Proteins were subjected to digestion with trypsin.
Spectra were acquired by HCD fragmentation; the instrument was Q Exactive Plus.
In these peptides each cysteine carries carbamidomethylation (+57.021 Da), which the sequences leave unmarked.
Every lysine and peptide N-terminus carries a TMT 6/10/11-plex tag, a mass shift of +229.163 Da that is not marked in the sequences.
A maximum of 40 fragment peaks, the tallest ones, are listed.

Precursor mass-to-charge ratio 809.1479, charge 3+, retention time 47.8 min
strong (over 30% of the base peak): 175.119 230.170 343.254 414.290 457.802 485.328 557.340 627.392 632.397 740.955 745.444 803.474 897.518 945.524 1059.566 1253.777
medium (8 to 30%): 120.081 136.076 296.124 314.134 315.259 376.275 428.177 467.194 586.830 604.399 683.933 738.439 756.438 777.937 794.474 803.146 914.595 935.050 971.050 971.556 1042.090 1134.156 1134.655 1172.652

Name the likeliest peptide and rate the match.
IAAFPTDNLPLEKPATIR (high, 99%)

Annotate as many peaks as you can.
120.081 (Imm-F), 175.119 (y1), 230.170 (intact tag), 296.124 (PTD-H2O internal), 314.134 (PTD internal), 315.259 (a1), 343.254 (b1), 414.290 (b2), 428.177 (PTDN internal), 457.802 (y6++), 485.328 (b3), 557.340 (y5), 604.399 (a4), 627.392 (y9++), 632.397 (b4), 683.933 (y10++), 740.955 (y11++), 803.146 (p-H2O+++), 803.474 (p-NH3+++), 897.518 (y14++), 914.595 (y6), 935.050 (b13++), 945.524 (b7), 971.050 (y15++), 971.556 (y15++ 13C), 1042.090 (y17++), 1059.566 (b8), 1172.652 (b9), 1253.777 (y9)

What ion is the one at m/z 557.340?
m/z 557.340, ion y5, the last 5 residues (PATIR), charge 1+.